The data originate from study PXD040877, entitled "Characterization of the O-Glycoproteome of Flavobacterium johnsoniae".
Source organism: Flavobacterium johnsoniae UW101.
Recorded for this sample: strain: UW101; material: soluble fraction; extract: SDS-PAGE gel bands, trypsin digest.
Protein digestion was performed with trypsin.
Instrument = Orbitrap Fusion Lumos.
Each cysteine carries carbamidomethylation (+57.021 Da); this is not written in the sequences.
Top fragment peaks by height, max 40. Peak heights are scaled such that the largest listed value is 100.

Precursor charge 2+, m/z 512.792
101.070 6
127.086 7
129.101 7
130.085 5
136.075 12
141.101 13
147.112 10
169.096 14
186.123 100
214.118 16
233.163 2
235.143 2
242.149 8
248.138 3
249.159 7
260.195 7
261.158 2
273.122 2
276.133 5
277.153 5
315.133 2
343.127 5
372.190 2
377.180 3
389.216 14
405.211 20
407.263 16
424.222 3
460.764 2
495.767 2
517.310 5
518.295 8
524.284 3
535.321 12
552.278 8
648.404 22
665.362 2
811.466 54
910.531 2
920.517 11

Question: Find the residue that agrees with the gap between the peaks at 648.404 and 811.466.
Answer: The gap amounts to 163.062; the matching residue is tyrosine (Y) at residue mass 163.063.

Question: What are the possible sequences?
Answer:
#1 NVYLQFLK, near certain

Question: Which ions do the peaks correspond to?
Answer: 147.112 -> y1, 260.195 -> y2, 407.263 -> y3, 535.321 -> y4, 648.404 -> y5, 811.466 -> y6, 910.531 -> y7, 214.118 -> b2, 377.180 -> b3, 129.101 -> y1-18, 130.085 -> y1-17, 517.310 -> y4-18, 518.295 -> y4-17, 186.123 -> a2, 233.163 -> internal-FL-28, 242.149 -> internal-LQ, 248.138 -> internal-QF-28, 249.159 -> internal-YL-28, 261.158 -> internal-FL, 276.133 -> internal-QF, 277.153 -> internal-YL, 389.216 -> internal-LQF, 405.211 -> internal-YLQ, 552.278 -> internal-YLQF, 101.070 -> imm(Q), 136.075 -> imm(Y)

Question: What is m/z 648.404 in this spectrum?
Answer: m/z 648.404: y5, the last 5 residues (LQFLK), charge 1+.

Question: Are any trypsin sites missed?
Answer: No site was missed.